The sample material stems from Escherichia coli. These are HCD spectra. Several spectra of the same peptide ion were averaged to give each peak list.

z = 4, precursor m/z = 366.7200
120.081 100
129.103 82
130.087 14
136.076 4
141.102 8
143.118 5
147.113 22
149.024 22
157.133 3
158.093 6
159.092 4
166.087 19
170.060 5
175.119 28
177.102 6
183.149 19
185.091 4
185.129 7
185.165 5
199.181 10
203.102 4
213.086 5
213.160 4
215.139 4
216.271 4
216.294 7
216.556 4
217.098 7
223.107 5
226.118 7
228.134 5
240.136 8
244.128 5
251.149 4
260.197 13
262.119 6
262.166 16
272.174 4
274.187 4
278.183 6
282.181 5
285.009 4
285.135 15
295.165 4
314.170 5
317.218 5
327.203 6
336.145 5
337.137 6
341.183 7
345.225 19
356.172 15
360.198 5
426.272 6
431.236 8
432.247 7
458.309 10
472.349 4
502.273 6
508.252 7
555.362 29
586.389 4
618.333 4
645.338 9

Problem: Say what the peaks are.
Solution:
555.36 y5
175.12 y1
345.23 y3
458.31 y4
341.18 b3
158.09 y1-17
278.18 y5(2+)
213.09 b2
274.19 y2
185.09 a2

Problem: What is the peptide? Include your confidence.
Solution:
1. PDKPITEKPLAVR - 0.99

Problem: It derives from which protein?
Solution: Large ribosomal subunit protein uL16 (rplP, P0ADY7), residues 69 to 81.

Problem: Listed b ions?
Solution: b2 and b3.